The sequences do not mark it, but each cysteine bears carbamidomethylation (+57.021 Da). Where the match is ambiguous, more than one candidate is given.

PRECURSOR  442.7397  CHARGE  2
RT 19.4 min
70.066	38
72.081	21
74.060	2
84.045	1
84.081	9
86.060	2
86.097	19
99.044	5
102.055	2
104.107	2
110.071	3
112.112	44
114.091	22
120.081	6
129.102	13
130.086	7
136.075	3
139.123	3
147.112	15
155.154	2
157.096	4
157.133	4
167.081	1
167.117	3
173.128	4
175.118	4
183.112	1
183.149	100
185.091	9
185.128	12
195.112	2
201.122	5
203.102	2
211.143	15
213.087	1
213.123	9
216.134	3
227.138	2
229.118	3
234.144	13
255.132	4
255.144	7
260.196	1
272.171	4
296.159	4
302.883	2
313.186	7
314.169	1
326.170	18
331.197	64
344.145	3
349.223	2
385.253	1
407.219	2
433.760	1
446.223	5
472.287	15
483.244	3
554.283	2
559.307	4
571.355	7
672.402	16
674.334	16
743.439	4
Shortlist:
#1 (+26.02)-ALDLDPSK (prob. 85%)
#2 something else (prob. 15%)
Modified residues: an acetaldehyde adduct on the N-terminus
Calculated mass: 883.4651 Da
Precursor error: -0.3 ppm
Backbone bonds with an ion: 6 of 7
From protein: 3-ketoacyl-CoA thiolase, mitochondrial (Acaa2, Q8BWT1)
Protein positions: 333-340
Precursor neutral mass: 883.465 Da
Order not shown by the fragments: A1-L2
Fragment matches:
183.149 → a2
331.197 → y3
70.066 → imm. P
86.097 → imm. L/I
326.170 → b3
674.334 → y6
147.112 → y1
211.143 → b2
234.144 → y2
129.102 → y1-H2O
185.091 → internal PS
84.081 → imm. K-NH3
130.086 → y1-NH3
313.186 → y3-H2O
201.122 → internal LD-CO
446.223 → y4
559.307 → y5
157.096 → internal PS-CO
216.134 → y2-H2O
229.118 → internal LD
344.145 → internal DLD
554.283 → b5
314.169 → y3-NH3
213.087 → internal DP
167.081 → internal PS-H2O

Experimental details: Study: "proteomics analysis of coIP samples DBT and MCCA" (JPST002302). Organism of origin: Mus musculus. The sample: treatment: anti-MCCA antibody pull-down. The protease used was trypsin. The peptide ions were fragmented by HCD; the mass spectrometer was Q Exactive.